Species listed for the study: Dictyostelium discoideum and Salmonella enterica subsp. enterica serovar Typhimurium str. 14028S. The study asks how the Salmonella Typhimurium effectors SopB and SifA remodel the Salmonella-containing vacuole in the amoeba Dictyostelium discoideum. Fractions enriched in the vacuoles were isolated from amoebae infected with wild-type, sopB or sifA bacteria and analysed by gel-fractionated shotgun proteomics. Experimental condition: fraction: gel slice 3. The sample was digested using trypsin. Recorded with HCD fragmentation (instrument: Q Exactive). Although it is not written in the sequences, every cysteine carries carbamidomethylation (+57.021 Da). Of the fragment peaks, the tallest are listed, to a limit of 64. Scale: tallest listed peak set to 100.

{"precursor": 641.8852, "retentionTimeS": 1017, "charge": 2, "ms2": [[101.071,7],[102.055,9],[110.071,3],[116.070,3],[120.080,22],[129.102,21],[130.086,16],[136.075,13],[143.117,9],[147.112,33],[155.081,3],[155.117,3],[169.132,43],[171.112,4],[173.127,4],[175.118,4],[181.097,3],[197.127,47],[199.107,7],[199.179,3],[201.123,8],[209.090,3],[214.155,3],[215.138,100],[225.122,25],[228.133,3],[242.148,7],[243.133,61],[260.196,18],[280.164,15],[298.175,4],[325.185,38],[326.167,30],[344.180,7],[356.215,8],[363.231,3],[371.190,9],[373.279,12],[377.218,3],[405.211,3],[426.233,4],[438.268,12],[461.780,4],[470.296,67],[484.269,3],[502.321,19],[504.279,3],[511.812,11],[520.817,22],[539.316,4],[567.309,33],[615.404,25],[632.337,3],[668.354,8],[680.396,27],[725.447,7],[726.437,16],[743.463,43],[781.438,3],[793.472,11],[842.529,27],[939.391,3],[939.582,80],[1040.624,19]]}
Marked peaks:
101.071: Imm-Q
102.055: a1
129.102: y1-H2O
130.086: y1-NH3
147.112: y1
169.132: internal PV-CO
171.112: internal TP-CO
181.097: internal TP-H2O
197.127: internal PV
199.107: internal TP
214.155: internal QI-CO
215.138: a2
225.122: b2-H2O
228.133: internal VQ
242.148: internal QI
243.133: b2
260.196: y2
280.164: internal TPV-H2O
298.175: internal TPV
325.185: internal PVQ
326.167: b3-H2O
344.180: b3
356.215: internal IEI
363.231: y6-H2O++
371.190: internal QIE
373.279: y3
426.233: internal TPVQ
438.268: internal PVQI
461.780: y8-NH3++
470.296: y8++
502.321: y4
511.812: y9-H2O++
520.817: y9++
567.309: internal PVQIE
615.404: y5
668.354: b6
680.396: internal PVQIEI
725.447: y6-H2O
726.437: y6-NH3
743.463: y6
781.438: b7
842.529: y7
939.582: y8
1040.624: y9
Plausible peptides: {"ELTPVQIEILK": "very high, 99%"}
Modified residues: none | Error: +1.1 ppm | Cleavages seen: 9 of 10 | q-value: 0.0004 | From protein: BRCT domain-containing protein (DDB_G0292714, Q54D26) | Precursor neutral mass: 1281.756 Da | Residues the ladder does not order: E1-L2